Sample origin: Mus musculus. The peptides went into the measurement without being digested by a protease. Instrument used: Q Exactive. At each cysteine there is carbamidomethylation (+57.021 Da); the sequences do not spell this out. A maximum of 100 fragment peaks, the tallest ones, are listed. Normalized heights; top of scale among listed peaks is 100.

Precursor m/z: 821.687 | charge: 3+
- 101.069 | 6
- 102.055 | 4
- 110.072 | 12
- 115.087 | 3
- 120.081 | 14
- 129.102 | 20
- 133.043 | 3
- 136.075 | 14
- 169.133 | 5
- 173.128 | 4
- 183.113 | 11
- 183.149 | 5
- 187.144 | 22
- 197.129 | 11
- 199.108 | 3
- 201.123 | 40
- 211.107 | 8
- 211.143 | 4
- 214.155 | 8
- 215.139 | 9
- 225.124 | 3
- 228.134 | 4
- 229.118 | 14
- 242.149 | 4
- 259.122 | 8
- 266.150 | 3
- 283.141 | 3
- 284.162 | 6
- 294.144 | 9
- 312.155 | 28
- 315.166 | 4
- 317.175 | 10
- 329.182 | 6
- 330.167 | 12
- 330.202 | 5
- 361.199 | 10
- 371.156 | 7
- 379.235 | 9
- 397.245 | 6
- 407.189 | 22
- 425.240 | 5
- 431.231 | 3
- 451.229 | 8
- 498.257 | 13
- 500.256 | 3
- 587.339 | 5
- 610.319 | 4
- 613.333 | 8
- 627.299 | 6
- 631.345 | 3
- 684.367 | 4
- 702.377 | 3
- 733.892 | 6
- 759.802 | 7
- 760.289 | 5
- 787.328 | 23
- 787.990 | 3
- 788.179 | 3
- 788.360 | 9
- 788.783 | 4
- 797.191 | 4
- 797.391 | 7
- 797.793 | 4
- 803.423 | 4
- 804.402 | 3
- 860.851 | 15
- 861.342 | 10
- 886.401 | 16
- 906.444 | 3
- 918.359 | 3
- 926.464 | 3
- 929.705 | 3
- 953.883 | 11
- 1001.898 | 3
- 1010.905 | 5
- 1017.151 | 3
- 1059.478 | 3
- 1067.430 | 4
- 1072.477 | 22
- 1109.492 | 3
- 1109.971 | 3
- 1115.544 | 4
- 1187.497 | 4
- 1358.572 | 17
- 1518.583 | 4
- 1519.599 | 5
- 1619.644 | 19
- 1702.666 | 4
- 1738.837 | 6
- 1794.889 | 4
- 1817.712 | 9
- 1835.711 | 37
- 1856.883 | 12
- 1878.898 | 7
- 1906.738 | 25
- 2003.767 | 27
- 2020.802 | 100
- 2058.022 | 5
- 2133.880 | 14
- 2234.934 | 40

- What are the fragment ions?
  y2 at 361.20; y3 at 498.26; y4 at 627.30; y5 at 787.33; y6 at 886.40; y7 at 1072.48; y8 at 1187.50; y10 at 1358.57; y11 at 1518.58; y11^2+ at 759.80; y12 at 1619.64; y13^2+ at 860.85; y14 at 1835.71; y14^2+ at 918.36; y15 at 1906.74; y15^2+ at 953.88; y16 at 2020.80; y16^2+ at 1010.91; y17 at 2133.88; y18 at 2234.93; b2 at 229.12; b3 at 330.17; y13-18 at 1702.67; y14-18 at 1817.71; y16-17 at 2003.77; y16-18^2+ at 1001.90; b2-18 at 211.11; b3-18 at 312.16; b4-18 at 425.24; b6-18 at 610.32; a1 at 102.06; a2 at 201.12; int TI-28 at 187.14; int TI-18 at 197.13; int TI at 215.14; int IN at 228.13; int TIN at 329.18; H immonium at 110.07; C(cam) immonium at 133.04; y11 isotope at 1519.60

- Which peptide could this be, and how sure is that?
  1. EVTINADTTCGNDWVCEHRW (99%)

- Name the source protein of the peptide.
  Pancreatic alpha-amylase 2a5 (Amy2a5, P00688), residues 381 to 400 (other genes whose proteins hold it: 3).

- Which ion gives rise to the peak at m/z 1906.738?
  The peak at m/z 1906.738 is y15: the last 15 residues (ADTTCGNDWVCEHRW), charge 1+.